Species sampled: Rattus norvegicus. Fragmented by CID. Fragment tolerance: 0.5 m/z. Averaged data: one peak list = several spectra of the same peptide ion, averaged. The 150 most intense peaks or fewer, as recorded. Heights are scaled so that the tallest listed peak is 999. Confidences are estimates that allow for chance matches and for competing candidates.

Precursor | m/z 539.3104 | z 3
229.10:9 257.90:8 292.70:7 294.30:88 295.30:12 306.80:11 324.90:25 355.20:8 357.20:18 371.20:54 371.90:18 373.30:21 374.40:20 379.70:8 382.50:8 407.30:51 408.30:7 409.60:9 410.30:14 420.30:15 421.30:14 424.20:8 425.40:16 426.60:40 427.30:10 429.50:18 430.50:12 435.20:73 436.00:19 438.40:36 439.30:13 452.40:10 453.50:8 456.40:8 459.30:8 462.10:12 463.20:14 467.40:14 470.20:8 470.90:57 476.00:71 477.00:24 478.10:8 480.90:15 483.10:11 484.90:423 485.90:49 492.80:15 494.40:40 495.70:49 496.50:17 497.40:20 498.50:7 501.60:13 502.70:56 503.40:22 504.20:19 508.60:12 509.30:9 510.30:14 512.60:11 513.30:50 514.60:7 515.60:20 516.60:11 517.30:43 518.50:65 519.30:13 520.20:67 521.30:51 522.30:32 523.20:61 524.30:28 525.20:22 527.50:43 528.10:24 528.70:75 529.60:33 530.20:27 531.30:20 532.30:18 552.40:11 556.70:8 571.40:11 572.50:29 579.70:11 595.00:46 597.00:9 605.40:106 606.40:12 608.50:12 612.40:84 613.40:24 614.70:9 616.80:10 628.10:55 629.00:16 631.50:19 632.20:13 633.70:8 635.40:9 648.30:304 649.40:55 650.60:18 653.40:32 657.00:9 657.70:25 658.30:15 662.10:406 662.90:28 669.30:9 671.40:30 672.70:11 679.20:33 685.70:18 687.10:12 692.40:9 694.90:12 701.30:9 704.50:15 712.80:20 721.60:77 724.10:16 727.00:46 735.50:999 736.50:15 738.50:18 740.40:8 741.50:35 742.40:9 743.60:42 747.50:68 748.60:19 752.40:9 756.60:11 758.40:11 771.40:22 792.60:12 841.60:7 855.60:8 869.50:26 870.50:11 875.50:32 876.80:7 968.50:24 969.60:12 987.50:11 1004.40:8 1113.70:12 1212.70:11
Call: NREIVEQVIQLFK - 99%
Modified residues: none; Elemental formula: C73H122N20O21; Theoretical neutral mass: 1614.9093 Da; Share of listed intensity explained: 53%; Bond coverage: 8 of 12; Order not shown by the fragments: N1-I4, I9-Q10
Fragment ions: [(294.30, "y2"), (371.20, "b6^2"), (407.30, "y3"), (408.30, "y3 iso1"), (438.40, "y7^2"), (484.90, "b8^2"), (513.30, "b4"), (517.30, "y4-H2O"), (605.40, "b10^2"), (612.40, "b5"), (613.40, "b5 iso1"), (648.30, "y5"), (649.40, "y5 iso1"), (662.10, "b11^2"), (735.50, "b12^2"), (741.50, "b6"), (742.40, "b6 iso1"), (747.50, "y6"), (748.60, "y6 iso1"), (869.50, "b7"), (870.50, "b7 iso1"), (875.50, "y7"), (968.50, "b8"), (969.60, "b8 iso1")]